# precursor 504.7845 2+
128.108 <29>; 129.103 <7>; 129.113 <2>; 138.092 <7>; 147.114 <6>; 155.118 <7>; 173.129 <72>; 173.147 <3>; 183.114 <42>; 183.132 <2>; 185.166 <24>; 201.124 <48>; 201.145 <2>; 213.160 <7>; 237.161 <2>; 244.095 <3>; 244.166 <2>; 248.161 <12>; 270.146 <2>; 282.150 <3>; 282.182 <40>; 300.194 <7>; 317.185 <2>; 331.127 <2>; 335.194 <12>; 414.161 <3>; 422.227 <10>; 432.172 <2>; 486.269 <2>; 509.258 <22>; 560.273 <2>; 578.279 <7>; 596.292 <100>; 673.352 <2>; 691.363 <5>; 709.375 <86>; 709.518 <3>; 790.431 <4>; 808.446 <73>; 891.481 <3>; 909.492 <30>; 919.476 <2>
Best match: VTVISSSSTK
Est. probability: 99%
Other candidates: n/a
Molecular formula: C42H77N11O17
Precursor error: +4.5 ppm
Share of listed intensity explained: 88%
Protein's organism: Arabidopsis thaliana
Measured neutral mass: 1007.554 Da
Order not shown by the fragments: none
Peaks accounted for: 129.103 is y1-H2O, 147.114 is y1, 173.129 is a2, 183.114 is b2-H2O, 185.166 is int VI-CO, 201.124 is b2, 213.160 is int VI, 248.161 is y2, 282.182 is b3-H2O, 300.194 is b3, 317.185 is y3-H2O, 335.194 is y3, 422.227 is y4, 509.258 is y5, 578.279 is y6-H2O, 596.292 is y6, 691.363 is y7-H2O, 709.375 is y7, 790.431 is y8-H2O, 808.446 is y8, 891.481 is y9-H2O, 909.492 is y9

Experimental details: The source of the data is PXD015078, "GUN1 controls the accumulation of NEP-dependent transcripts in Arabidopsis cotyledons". Source species: Arabidopsis thaliana. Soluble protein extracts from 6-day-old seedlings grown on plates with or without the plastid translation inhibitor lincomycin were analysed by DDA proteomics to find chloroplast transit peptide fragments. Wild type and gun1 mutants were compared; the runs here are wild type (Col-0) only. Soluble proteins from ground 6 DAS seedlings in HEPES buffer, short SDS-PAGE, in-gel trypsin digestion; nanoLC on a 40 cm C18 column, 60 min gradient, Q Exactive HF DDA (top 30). The sample: strain: Col-0; genotype: wild type; material: seedlings (cotyledons); treatment: lincomycin; time: 6 days after sowing; extract: soluble protein fraction. Enzymatic digestion was performed using trypsin.